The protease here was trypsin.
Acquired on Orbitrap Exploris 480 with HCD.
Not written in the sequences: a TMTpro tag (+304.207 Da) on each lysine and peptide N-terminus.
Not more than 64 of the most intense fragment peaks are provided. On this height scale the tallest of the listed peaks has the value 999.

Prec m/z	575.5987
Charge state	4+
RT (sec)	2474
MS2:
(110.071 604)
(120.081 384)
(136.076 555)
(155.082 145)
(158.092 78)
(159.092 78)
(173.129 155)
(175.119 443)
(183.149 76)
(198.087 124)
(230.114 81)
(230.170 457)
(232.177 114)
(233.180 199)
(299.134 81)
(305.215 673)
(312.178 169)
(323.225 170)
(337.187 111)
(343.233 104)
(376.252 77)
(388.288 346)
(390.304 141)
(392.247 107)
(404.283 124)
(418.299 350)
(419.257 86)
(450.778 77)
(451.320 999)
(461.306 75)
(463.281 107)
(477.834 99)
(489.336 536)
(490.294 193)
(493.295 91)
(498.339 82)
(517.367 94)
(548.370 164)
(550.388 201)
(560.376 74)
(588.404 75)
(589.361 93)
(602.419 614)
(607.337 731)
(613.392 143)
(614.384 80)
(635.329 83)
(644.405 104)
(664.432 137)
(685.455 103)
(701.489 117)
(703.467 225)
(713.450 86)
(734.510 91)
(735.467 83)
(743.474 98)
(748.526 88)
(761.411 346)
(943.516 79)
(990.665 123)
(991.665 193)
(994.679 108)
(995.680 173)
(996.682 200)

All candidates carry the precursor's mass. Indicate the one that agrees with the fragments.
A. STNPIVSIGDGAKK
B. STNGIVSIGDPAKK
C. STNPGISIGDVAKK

C - STNPGISIGDVAKK.

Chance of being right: 99%
Peak labels: cleaved tag = 305.215, b1 = 392.247, y1 = 451.320, y3(2+) = 477.834, b2 = 493.295, b3 = 607.337, y6(2+) = 613.392, y8(2+) = 713.450, b5 = 761.411, b7-18 = 943.516